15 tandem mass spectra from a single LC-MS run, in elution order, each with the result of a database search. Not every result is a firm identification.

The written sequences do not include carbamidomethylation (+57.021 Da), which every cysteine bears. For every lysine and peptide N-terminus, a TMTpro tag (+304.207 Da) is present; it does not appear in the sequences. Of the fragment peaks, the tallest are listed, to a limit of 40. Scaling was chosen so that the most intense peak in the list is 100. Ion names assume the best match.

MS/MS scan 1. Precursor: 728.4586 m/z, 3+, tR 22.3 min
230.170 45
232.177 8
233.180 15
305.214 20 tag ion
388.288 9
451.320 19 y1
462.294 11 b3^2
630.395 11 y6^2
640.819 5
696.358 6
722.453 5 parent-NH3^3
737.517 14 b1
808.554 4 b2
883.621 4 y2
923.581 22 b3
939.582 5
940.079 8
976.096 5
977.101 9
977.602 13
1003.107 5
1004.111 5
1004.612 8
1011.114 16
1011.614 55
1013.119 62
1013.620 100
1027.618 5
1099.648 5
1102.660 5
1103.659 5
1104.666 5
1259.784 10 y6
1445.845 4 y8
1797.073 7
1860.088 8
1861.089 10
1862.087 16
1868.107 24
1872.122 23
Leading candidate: KADSSTTKK with an M+1 precursor
Estimated confidence: 99%
Molecular formula: C71[13C]28H172N16[15N]8O28
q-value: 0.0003

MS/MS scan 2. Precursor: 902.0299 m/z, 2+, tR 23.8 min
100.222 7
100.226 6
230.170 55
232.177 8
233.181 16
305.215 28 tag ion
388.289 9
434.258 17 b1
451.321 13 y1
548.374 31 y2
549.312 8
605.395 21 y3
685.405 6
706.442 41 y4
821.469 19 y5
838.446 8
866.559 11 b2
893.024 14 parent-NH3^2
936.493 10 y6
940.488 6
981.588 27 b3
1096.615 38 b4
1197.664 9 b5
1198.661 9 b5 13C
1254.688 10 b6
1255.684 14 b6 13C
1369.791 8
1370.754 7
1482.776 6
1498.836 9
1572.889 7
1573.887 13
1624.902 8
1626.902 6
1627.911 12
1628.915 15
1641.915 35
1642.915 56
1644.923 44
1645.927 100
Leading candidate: EKDDTGPK with an M+1 precursor
Estimated confidence: 99%
Molecular formula: C60[13C]21H135N13[15N]6O25
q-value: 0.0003

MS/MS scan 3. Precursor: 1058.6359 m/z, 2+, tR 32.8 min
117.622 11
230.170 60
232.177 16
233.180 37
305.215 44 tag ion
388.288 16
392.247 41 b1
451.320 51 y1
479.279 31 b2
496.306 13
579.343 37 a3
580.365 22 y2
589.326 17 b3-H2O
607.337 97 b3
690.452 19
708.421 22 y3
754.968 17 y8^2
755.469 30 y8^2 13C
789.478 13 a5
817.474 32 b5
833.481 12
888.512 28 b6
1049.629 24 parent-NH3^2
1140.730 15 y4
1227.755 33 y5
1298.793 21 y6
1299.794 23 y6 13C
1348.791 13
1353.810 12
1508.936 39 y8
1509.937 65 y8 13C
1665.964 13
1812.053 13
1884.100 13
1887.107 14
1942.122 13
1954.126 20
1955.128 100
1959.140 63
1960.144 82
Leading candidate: SSQPLASKQEK with an M+1 precursor
Estimated confidence: 99%
Molecular formula: C74[13C]21H162N18[15N]6O28
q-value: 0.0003

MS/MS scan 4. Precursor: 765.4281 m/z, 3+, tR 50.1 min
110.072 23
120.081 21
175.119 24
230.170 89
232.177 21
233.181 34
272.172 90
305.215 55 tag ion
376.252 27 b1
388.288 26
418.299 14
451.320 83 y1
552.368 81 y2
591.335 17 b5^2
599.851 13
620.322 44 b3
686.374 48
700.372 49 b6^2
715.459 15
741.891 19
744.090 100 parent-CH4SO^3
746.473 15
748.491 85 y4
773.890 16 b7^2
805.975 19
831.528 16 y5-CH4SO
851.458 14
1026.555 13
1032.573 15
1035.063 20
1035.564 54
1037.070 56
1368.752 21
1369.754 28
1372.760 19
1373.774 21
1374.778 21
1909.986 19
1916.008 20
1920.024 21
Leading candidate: AEDKEW(diox)M(ox)PVTK
Estimated confidence: 90%
Molecular formula: C83[13C]21H167N17[15N]6O31S
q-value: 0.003

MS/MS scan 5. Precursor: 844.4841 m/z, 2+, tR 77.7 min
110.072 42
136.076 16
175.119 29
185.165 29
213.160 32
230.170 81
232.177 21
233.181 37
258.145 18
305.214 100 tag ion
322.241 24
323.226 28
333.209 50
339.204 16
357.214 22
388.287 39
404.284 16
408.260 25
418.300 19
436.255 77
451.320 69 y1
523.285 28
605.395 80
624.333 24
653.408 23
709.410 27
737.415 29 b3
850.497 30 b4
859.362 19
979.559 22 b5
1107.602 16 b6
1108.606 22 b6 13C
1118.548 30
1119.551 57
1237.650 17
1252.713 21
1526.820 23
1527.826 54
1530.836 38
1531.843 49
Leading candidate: ERFIEQEK with an M+1 precursor
Estimated confidence: 25%
Competing matches: ERFIEQ(deam)EK, 20%
The 1 Da shift has two readings: isotope or deamidation.

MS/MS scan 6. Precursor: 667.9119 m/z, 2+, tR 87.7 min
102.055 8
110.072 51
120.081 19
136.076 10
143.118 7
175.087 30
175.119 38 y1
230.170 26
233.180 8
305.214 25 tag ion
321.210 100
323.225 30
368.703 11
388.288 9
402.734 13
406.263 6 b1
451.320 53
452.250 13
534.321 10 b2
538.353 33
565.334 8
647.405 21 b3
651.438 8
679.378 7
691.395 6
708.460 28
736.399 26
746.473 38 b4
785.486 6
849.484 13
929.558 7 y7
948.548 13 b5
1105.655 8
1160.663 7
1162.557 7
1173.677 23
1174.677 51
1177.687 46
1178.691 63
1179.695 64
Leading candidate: TQLVW(ox)LVR
Estimated confidence: 40%

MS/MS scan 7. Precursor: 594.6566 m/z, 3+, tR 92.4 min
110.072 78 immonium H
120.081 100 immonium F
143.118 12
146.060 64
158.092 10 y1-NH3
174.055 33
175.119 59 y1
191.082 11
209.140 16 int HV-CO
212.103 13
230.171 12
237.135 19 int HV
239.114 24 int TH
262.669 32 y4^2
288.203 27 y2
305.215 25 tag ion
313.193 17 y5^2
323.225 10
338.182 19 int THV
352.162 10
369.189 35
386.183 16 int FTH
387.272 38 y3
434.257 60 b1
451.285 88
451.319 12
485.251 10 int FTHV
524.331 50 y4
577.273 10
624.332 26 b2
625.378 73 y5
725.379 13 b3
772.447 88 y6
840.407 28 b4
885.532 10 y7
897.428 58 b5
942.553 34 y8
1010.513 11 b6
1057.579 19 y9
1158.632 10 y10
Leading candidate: EW(kyn)TDGLFTHVLR
Estimated confidence: 90%
Molecular formula: C75[13C]7H125N19[15N]2O23
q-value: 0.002

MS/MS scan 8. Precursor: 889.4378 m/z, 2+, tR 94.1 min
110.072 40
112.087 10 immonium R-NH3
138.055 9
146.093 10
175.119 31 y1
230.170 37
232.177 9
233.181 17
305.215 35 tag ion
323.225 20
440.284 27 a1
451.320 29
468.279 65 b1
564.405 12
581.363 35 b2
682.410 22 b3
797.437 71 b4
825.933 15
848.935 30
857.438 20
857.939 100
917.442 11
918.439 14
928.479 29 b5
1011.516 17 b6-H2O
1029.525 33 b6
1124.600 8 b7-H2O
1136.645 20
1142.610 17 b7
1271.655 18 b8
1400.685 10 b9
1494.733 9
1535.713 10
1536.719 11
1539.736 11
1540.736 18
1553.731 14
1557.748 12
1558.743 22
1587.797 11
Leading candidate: YLTDMTLEEMAR with an M+1 precursor
Estimated confidence: 90%
Molecular formula: C70[13C]7H126N16[15N]2O25S2
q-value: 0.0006

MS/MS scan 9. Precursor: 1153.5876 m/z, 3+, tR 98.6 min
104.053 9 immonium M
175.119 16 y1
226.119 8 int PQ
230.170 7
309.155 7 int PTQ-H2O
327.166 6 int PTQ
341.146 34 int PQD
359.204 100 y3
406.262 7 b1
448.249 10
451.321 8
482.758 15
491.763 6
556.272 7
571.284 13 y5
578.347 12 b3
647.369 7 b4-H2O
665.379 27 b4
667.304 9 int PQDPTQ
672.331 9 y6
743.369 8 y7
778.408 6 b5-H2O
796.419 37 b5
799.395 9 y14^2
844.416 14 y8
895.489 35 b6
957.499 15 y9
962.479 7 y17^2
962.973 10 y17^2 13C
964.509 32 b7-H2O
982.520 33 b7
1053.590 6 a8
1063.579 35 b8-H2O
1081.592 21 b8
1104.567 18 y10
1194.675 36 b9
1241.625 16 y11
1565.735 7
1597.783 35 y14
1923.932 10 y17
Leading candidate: TTASMVSVLPQDPTQPCVHFLTATPDPSR with an M+1 precursor
Estimated confidence: 98%
Molecular formula: C144[13C]7H242N38[15N]2O48S2
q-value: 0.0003

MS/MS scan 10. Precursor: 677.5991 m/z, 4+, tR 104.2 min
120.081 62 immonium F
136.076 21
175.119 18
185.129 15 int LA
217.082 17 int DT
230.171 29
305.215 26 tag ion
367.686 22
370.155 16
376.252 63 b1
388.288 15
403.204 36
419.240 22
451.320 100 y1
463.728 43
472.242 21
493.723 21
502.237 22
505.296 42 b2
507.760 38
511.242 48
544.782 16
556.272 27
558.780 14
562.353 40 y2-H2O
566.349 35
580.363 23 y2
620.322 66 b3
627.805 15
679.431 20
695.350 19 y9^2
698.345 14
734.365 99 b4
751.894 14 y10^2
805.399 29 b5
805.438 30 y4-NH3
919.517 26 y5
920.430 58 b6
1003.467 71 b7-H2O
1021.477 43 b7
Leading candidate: AEDNADTLALVFEAPNQEK with an aluminium ion in place of three protons (+23.958 Da); the site is not settled
Estimated confidence: 90%

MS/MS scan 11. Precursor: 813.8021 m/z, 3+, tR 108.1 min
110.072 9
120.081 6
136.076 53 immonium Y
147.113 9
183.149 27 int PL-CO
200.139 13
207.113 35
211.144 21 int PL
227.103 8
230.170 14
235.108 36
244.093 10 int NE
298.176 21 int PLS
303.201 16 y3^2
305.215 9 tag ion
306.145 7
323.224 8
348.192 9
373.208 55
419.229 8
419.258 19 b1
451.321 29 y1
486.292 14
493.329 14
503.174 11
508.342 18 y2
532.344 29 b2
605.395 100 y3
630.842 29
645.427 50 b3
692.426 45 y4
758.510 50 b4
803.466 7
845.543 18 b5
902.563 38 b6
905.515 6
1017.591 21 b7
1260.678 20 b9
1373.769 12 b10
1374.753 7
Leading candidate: NLLLSGDNELYPLSPGK with an M+1 precursor
Estimated confidence: 99%
Molecular formula: C98[13C]14H182N22[15N]4O33
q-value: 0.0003

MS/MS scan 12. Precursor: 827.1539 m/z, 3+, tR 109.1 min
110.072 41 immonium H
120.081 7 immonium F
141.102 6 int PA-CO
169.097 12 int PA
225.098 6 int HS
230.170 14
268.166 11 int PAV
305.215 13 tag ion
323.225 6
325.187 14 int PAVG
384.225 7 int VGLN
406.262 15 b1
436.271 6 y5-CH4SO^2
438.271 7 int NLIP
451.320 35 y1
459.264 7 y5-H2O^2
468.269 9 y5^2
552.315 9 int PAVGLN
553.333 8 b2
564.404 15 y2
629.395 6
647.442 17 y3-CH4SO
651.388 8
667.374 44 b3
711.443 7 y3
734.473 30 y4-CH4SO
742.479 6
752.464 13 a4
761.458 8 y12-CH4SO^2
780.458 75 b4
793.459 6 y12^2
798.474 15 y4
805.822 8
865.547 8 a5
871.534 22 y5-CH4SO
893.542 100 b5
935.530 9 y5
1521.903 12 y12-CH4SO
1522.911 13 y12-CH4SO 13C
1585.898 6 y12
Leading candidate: TFNLIPAVGLNVHSM(ox)LK with an M+1 precursor
Estimated confidence: 99%
Molecular formula: C101[13C]14H190N24[15N]4O29S
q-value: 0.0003

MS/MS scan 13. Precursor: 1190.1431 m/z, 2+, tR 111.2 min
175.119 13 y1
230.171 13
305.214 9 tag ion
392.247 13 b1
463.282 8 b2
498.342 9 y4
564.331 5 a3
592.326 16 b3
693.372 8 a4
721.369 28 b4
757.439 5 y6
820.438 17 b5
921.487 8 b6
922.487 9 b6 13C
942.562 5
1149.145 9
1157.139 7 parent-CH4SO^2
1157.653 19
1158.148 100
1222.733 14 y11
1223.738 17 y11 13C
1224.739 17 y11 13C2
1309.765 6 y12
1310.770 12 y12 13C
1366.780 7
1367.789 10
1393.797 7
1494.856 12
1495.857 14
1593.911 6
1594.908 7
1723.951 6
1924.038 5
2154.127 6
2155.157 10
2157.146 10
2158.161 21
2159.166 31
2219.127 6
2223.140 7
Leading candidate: SAEEVTM(ox)SPAIAIMQPILR with an M+2 precursor
Estimated confidence: 99%
Molecular formula: C97[13C]7H178N24[15N]2O32S2
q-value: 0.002

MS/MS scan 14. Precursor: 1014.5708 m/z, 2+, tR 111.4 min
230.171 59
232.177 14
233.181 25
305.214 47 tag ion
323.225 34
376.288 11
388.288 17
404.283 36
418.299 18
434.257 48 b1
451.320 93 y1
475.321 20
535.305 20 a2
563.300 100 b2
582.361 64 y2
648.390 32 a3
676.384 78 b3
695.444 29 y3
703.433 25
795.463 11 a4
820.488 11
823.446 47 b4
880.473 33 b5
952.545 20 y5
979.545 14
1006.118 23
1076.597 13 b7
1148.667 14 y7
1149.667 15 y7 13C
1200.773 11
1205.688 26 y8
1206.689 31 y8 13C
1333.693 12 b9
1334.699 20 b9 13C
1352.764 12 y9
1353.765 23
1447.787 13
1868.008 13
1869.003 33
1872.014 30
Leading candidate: EEIFGPVQQ(deam)IMK
Estimated confidence: 60%
Competing matches: EEIFGPVQ(deam)QIMK, 35%
The site of the modification is ambiguous.

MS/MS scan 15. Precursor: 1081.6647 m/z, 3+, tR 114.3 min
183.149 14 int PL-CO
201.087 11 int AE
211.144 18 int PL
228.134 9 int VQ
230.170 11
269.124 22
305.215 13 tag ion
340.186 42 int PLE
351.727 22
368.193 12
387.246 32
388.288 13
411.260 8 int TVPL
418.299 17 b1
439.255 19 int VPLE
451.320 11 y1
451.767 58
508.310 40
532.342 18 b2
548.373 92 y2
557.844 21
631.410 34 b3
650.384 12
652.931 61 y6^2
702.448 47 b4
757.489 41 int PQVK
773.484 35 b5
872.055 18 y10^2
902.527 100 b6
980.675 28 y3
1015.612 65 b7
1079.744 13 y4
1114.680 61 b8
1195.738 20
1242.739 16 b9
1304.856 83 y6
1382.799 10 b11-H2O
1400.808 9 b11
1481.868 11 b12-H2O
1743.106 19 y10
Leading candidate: LNVAAELVQGTVPLEVPQVKPK with an M+1 precursor
Estimated confidence: 99%
Molecular formula: C130[13C]21H256N30[15N]6O40
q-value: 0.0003

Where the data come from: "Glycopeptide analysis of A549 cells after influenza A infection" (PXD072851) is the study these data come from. Cells lysed in strong lysis buffer, trypsin digestion, TMT labelling, glycopeptide enrichment with phenylboronic acid beads (glyco proteome), off-line pre-fractionation, nano-LC-MS/MS on Orbitrap (Q Exactive Plus / Exploris 480). Conditions of this sample: organism: Homo sapiens; influenza A virus; strain: A549; material: cells; fraction: F14. Digestion protease: trypsin. Fragmentation | HCD.